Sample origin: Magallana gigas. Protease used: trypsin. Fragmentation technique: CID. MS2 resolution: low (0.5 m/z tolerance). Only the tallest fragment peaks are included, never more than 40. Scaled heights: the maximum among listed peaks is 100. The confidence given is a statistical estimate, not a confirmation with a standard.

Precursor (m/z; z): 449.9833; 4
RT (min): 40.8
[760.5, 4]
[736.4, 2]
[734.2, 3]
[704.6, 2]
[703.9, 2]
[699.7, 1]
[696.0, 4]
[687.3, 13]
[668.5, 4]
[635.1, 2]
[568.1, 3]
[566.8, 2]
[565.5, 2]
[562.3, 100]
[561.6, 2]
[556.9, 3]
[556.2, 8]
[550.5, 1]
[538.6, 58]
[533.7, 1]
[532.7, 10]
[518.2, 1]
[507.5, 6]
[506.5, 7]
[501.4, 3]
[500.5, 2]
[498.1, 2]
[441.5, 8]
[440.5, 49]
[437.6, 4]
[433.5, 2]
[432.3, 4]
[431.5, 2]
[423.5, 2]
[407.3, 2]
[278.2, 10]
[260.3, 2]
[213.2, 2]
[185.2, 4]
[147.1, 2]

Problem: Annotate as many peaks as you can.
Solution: b2 = 185.2, y2 = 278.2, y8++ = 506.5, y13-H2O+++ or y13-NH3+++ = 532.7, y13+++ = 538.6, y14+++ = 562.3, b12-NH3++ or b12-H2O++ = 687.3, b12++ = 696.0, b13++ = 760.5

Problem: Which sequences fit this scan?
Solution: LANTEKEFKSELEMK
P(correct): 0.99
Alternatives: none close

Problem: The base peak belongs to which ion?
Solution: Ion y14+++ is the peak at m/z 562.3: the last 14 residues (ANTEKEFKSELEMK), charge 3+.

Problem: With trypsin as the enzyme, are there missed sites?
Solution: 2: after K6 and K9.

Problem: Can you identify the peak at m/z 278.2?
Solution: You are looking at y2 at m/z 278.2, which corresponds to the last 2 residues (MK), charge 1+.